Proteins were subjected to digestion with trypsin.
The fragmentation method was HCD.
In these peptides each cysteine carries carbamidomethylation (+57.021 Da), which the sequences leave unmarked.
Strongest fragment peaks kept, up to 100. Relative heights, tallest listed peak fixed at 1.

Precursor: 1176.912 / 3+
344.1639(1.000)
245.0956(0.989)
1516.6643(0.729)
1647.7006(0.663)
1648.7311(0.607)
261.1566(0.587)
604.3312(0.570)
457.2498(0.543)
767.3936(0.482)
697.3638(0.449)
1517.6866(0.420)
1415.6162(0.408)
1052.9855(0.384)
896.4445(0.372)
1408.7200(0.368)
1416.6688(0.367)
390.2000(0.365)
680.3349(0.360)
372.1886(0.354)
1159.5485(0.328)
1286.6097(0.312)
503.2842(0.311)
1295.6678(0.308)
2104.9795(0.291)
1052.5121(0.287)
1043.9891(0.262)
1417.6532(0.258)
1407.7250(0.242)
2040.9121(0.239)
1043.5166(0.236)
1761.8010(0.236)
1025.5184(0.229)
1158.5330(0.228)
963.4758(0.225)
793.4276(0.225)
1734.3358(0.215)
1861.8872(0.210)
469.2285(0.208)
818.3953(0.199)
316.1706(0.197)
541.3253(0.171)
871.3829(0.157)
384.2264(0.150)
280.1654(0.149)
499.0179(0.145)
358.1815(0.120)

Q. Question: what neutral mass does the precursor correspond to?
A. Subtract 1.00728 from the m/z and multiply the result by 3: 3527.714 Da.

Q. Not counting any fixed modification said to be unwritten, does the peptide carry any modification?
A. Yes. Modification(s): oxidation on M15.

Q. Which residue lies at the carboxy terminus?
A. K, that is, lysine.

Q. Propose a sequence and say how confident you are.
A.
1. INAQGNVLSQWTLPM[Oxidation]VLMTEQDFEYTLENK - 90%
2. INAQGNVLSQWTLPMVLM[Oxidation]TEQDFEYTLENK - 5%
The doubt is over which residue is modified.

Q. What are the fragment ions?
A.
- int(PM[Oxidation]), 245.0956
- y2, 261.1566
- int(PM[Oxidation]V), 344.1639
- int(LPM[Oxidation]), 358.1815
- y3-H2O, 372.1886
- int(GNVL), 384.2264
- y3, 390.2000
- int(LPM[Oxidation]V), 457.2498
- y4, 503.2842
- y5, 604.3312
- b7-NH3, 680.3349
- b7, 697.3638
- y6, 767.3936
- b8-NH3, 793.4276
- y7, 896.4445
- b10, 1025.5184
- y8, 1043.5166
- y17-NH3^2, 1043.9891
- y9, 1158.5330
- y19^2, 1159.5485
- y10, 1286.6097
- b13-H2O, 1407.7250
- b13-NH3, 1408.7200
- y11, 1415.6162
- y23^2, 1416.6688
- y12, 1516.6643
- y13, 1647.7006